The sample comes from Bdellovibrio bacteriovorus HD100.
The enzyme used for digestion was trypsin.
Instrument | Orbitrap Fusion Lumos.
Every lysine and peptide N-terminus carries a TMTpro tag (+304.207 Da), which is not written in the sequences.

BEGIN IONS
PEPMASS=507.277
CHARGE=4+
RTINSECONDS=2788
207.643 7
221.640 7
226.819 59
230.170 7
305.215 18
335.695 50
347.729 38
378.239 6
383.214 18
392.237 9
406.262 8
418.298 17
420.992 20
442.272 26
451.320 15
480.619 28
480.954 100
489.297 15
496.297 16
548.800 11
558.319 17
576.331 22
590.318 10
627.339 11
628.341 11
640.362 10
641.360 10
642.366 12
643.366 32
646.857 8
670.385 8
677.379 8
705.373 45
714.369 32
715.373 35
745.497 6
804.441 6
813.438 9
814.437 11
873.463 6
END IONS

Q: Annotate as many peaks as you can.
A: [(451.320, "y1"), (347.729, "y3++"), (548.800, "y7++"), (442.272, "b1"), (221.640, "b1++"), (670.385, "b3"), (335.695, "b3++"), (392.237, "b4++"), (305.215, "whole tag")]

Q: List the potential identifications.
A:
* HLDLM(ox)TDADSRK - 99%

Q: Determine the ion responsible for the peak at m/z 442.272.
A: m/z 442.272 is assigned as b1, that is, the first residue (H), charge 1+.

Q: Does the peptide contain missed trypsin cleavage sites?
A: The count is 1, after R11.

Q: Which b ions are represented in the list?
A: b1, b3 and b4.